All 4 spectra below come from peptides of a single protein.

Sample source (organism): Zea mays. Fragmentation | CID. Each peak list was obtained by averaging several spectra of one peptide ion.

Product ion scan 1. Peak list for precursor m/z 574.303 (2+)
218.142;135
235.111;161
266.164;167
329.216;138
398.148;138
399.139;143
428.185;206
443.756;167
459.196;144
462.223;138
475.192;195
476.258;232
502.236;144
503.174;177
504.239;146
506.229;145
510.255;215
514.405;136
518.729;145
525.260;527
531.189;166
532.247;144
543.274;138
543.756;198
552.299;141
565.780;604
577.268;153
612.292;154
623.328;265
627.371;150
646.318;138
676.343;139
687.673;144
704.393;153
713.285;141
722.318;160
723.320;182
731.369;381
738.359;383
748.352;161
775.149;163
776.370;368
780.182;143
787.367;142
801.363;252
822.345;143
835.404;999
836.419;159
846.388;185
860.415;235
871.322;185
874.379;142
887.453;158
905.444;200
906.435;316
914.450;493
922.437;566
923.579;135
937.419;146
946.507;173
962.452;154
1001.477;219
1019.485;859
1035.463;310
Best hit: KPSPN[+0.9840]FELSK
Estimated confidence: 99%
Labelled peaks: y7 (835.40); y9 (1019.49); prec-NH3++ (565.78); y8 (922.44); b5 (525.26); b8 (914.45); y6 (738.36); y5 (623.33); b7 (801.36); y4 (476.26); b9 (1001.48); y9++ (510.26); y7 isotope (836.42); y3-H2O (329.22)

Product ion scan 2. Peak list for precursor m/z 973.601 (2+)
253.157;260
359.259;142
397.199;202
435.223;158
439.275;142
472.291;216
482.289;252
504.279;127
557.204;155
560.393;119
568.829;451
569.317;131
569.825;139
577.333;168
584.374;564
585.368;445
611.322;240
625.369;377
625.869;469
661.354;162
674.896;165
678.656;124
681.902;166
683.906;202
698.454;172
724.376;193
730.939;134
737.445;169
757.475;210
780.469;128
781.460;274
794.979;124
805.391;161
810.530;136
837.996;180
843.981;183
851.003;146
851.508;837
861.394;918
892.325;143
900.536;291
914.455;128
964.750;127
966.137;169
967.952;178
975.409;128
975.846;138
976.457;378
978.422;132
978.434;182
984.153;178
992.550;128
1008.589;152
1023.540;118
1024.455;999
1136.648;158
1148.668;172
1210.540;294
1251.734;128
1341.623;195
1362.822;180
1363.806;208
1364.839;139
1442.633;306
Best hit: IRPPGFINLQILPQLVK
Estimated confidence: 99%
Labelled peaks: y5 (584.37); b11++ isotope (625.87); b10++ (568.83); y5 isotope (585.37); b11++ (625.37); b16++ (900.54); b7 (781.46); b2-NH3 (253.16); b12 isotope (1363.81); b12 (1362.82); y10-NH3 (1148.67); b12++ (681.90); b10 (1136.65); b9 (1008.59); b15++ (851.00); y3 (359.26); y7 (810.53); b5-NH3 (504.28)

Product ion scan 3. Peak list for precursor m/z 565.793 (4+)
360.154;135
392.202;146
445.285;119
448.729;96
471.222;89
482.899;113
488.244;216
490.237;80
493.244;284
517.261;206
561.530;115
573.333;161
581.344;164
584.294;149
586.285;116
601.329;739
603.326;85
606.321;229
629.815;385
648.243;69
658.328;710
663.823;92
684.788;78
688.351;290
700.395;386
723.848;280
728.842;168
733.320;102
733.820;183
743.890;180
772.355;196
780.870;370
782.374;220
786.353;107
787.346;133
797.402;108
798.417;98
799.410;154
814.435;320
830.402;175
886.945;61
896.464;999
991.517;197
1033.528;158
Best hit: KDLMIVNMGPQHPSMHGVLR
Estimated confidence: 99%
Labelled peaks: y8 (896.46); b5 (601.33); y12++ (658.33); b6 (700.40); y11++ (629.82); y14++ (780.87); b7 (814.44); b9-NH3++ (493.24); y13++ (723.85); y7-NH3 (782.37); b4 (488.24); y9++ (517.26); y14-NH3++ (772.36); y15++ (830.40); y5 (581.34); a5 (573.33); y9 (1033.53); y7 (799.41); b5-NH3 (584.29); int. DLM (360.15); prec-NH3++++ (561.53); y13+++ (482.90); b7-NH3 (797.40); b7-NH3 isotope (798.42); y8++ (448.73); b4-NH3 (471.22); y16++ (886.95)

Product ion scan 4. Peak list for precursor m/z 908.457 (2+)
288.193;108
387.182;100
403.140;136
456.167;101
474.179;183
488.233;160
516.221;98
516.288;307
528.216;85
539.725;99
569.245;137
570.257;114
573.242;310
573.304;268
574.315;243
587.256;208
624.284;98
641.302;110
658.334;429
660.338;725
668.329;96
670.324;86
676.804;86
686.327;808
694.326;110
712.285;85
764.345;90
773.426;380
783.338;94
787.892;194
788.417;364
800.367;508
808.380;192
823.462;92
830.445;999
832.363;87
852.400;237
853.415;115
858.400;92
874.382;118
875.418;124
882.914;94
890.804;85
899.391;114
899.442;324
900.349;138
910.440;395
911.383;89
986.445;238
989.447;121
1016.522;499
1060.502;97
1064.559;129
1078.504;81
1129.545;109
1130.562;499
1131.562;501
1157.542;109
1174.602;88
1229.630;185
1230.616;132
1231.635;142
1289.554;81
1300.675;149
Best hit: ISGEEAVNWGLSGPMLR
Estimated confidence: 99%
Labelled peaks: y8 (830.45); b7 (686.33); y6 (660.34); b8 (800.37); y10 isotope (1131.56); y9 (1016.52); y10 (1130.56); a7 (658.33); y7 (773.43); prec-H2O++ (899.44); y4 (516.29); y5 (573.30); b9 (986.45); b6 (587.26); y15++ (808.38); y11 (1229.63); a5 (488.23); y12 (1300.68); y11 2nd isotope (1231.64); b6-H2O (569.25); int. SGEE (403.14); y11 isotope (1230.62); b4 (387.18); b5 (516.22); b8-NH3 (783.34)

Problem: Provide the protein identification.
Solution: NAD(P)H-quinone oxidoreductase subunit H, chloroplastic (ndhH, P25709).

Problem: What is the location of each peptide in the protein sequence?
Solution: KDLMIVNMGPQHPSMHGVLR (8-27), ISGEEAVNWGLSGPMLR (209-225), KPSPNFELSK (314-323), IRPPGFINLQILPQLVK (354-370).

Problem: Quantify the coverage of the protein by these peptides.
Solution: Coverage 16% (64/393 residues).